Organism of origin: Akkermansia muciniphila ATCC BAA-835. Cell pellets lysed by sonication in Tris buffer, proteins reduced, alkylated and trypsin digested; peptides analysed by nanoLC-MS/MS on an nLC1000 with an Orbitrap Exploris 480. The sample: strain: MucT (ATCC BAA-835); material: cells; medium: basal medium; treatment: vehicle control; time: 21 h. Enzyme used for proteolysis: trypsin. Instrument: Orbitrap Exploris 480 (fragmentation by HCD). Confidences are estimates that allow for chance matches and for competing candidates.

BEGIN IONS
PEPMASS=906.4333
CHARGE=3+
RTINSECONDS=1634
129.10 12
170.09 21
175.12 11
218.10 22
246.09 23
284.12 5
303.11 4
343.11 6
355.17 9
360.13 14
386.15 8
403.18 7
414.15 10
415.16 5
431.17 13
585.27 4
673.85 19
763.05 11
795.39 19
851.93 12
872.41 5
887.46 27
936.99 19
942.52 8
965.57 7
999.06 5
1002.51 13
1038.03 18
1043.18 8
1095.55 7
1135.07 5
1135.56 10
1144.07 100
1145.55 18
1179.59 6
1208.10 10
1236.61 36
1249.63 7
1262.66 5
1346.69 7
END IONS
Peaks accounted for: y_1 = 175.12 | y_8 = 965.57 | y_11 = 1346.69 | y_11++ = 673.85 | y_14++ = 795.39 | y_15++ = 851.93 | y_16++ = 887.46 | y_17++ = 936.99 | y_18++ = 1002.51 | y_19++ = 1038.03 | y_20++ = 1095.55 | y_21++ = 1144.07 | y_22++ = 1179.59 | y_23++ = 1208.10 | y_24++ = 1236.61 | b_2 = 246.09 | b_3 = 303.11 | b_4 = 360.13 | b_5 = 431.17 | y_21-H2O++ = 1135.07 | y_21-NH3++ = 1135.56 | b_4-NH3 = 343.11 | b_5-NH3 = 414.15 | a_2 = 218.10 | a_5 = 403.18 | int(APD) = 284.12 | int(PDAM) = 415.16 | int(PDAMVA) = 585.27
Top candidate: NMGGAPDAMVAIGADHEDIAIREAHR
Chance of being right: 0.99
PTMs: none | Chemical formula: C112H181N37O38S2 | Bond coverage: 14 of 25 | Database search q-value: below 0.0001 | Source protein: Small ribosomal subunit protein uS2 (rpsB, B2UPX6) | Organism: Akkermansia muciniphila | Neutral mass: 2716.278 Da | Order not shown by the fragments: N1-M2, G13-D15, H16-D18, I19-H25